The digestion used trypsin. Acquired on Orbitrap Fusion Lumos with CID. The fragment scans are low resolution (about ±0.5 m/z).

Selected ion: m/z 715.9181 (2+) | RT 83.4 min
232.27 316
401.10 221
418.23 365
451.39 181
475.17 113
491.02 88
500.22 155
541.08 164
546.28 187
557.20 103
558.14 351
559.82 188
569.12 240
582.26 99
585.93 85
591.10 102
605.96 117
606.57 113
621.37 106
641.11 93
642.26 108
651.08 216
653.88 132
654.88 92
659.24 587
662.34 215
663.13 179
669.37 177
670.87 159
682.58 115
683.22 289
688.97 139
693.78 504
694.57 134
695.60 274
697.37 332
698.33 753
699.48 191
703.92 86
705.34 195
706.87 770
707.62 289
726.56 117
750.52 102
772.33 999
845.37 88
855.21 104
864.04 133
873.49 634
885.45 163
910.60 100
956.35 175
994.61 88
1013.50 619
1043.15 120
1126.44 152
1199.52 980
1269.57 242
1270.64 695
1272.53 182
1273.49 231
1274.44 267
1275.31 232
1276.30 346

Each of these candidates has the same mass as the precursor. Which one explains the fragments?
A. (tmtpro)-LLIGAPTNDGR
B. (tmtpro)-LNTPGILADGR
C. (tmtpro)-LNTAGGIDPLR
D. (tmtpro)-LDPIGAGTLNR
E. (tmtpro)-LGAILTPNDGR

Pick E, (tmtpro)-LGAILTPNDGR.

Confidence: confident, 99%
Fragment assignments:
| m/z | ion |
|---|---|
| 418.23 | b1 |
| 475.17 | b2 |
| 546.28 | b3 |
| 558.14 | y5 |
| 659.24 | y6 |
| 706.87 | p-H2O 2+ |
| 772.33 | y7 |
| 873.49 | b6 |
| 885.45 | y8 |
| 956.35 | y9 |
| 1013.50 | y10 |
| 1199.52 | b9 |